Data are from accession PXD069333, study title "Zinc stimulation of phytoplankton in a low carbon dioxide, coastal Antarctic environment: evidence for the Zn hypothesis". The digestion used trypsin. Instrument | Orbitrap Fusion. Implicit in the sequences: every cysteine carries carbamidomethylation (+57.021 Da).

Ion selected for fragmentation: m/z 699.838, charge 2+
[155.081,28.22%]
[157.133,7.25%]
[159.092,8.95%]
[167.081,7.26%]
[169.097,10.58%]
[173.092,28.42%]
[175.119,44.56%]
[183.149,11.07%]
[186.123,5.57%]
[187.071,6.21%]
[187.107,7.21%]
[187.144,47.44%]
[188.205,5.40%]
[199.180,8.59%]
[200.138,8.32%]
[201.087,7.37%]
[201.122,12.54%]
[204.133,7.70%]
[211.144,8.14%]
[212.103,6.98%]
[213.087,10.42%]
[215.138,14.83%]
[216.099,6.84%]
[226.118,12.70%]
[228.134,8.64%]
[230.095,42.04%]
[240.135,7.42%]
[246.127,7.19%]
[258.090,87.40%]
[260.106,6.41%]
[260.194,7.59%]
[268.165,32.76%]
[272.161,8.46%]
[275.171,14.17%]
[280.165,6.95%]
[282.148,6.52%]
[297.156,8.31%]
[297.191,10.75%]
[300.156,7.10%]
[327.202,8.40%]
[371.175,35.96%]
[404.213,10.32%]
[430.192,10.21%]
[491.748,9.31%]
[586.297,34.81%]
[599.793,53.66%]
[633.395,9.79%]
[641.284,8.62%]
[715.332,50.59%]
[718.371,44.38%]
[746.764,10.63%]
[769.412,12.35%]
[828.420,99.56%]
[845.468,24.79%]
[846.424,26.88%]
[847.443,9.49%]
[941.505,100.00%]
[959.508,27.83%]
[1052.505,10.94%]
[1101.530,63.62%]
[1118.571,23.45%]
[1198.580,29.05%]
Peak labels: 173.092: a2+, 201.087: b2+, 371.175: PCL internal, 430.192: y4+, 586.297: y5+, 599.793: y10++, 715.332: y6+, 828.420: y7+, 941.505: y8+, 1101.530: y9+, 1198.580: y10+
Proposed sequence: EAPCLLERPDAQ (prob. 0.98)
PTMs: only the fixed ones
Calculated mass: 1397.6609 Da
Explained intensity: 40%
Precursor neutral mass: 1397.661 Da